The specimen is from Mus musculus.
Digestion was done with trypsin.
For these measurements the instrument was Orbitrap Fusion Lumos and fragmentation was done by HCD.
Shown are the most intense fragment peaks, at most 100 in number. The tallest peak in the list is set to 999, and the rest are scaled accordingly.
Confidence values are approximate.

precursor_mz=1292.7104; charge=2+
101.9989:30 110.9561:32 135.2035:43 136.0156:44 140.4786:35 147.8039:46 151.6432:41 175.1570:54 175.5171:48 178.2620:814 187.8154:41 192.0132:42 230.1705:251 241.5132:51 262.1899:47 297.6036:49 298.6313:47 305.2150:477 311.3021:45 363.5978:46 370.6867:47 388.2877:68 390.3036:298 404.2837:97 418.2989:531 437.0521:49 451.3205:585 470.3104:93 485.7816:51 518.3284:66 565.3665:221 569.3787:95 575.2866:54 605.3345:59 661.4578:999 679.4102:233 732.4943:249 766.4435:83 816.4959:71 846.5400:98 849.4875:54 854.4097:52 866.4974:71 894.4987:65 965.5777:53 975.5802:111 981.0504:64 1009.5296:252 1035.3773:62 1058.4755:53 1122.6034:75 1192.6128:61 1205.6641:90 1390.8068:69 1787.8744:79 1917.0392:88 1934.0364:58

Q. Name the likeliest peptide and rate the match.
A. (tmtpro)-IFNSGADLSGITEENAPLK(tmtpro) (near certain)

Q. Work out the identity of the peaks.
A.
y1: 451.32
y3: 661.46
y4: 732.49
y5: 846.54
y6: 975.58
y8: 1205.66
b1: 418.30
b2: 565.37
b3: 679.41
b4: 766.44
b6: 894.50
b7: 1009.53
b8: 1122.60
b9-17: 1192.61
a1: 390.30
whole tag: 305.22